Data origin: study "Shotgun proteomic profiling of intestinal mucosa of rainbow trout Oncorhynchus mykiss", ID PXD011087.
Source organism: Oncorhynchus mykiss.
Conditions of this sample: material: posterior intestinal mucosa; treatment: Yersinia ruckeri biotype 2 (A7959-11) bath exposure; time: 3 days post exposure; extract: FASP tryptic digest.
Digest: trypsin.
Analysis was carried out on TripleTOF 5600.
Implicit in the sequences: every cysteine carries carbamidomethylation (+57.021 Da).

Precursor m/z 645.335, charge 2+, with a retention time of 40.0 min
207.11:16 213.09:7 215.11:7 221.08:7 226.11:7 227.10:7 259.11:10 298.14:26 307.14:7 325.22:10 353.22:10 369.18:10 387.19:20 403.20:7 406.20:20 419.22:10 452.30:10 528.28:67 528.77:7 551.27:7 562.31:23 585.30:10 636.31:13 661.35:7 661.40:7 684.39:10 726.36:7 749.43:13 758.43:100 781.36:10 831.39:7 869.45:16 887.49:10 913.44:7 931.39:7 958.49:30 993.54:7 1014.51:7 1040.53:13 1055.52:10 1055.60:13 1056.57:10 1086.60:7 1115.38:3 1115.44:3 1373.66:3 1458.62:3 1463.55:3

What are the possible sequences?
AYPAEPVGVVCK (very strong)

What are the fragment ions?
406.20 -> y3 | 562.31 -> y5 | 758.43 -> y7 | 958.49 -> y9 | 528.28 -> y10^2 | 403.20 -> b4 | 869.45 -> y8-H2O | 207.11 -> a2 | 227.10 -> internal EP | 298.14 -> internal PAE | 353.22 -> internal PVGV

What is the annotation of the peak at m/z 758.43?
m/z 758.43 corresponds to y7, i.e. the last 7 residues (PVGVVCK), charge 1+.

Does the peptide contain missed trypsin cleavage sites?
Missed sites: 0.